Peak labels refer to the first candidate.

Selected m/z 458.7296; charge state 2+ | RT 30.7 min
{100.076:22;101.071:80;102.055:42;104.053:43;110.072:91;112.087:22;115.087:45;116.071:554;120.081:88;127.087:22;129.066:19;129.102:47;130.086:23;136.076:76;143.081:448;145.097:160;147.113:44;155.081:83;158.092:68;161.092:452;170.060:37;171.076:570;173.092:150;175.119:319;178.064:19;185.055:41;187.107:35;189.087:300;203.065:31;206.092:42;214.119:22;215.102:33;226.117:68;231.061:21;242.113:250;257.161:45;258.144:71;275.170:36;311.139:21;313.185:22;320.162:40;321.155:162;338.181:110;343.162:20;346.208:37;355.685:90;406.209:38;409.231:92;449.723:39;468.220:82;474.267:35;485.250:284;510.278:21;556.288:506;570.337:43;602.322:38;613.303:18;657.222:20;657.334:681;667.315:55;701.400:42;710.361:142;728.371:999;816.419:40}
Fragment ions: 175.119 [y1], 338.181 [y2], 485.250 [y3], 556.288 [y4], 657.334 [y5], 728.371 [y6], 189.087 [b2], 158.092 [y1-NH3], 321.155 [y2-NH3], 468.220 [y3-NH3], 320.162 [y5-H2O++], 710.361 [y6-H2O], 355.685 [y6-H2O++], 406.209 [y7-H2O++], 171.076 [b2-H2O], 242.113 [b3-H2O], 343.162 [b4-H2O], 161.092 [a2], 449.723 [p-H2O++], 145.097 [TA-CO internal], 155.081 [TA-H2O internal], 173.092 [TA internal], 311.139 [FY internal], 112.087 [imm R-NH3], 120.081 [imm F], 136.076 [imm Y]
ID: STATAFYR
Posterior probability: 99%
Molecular formula: C41H61N11O13
Monoisotopic mass: 915.4450 Da
Mass error: -0.4 ppm
Matched intensity: 70%
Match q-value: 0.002
Source protein: Microsomal glutathione S-transferase 1 (MGST1, P10620)
Residues: 31-38
Protein's organism: Homo sapiens
Neutral mass: 915.445 Da
Cleavage: one end was not made by the enzyme
Order not shown by the fragments: S1-T2

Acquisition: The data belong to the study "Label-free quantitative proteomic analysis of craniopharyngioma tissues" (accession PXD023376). The sample originates from Homo sapiens. Proteins were proteolysed with trypsin. Spectra were recorded on Q Exactive Plus using HCD fragmentation.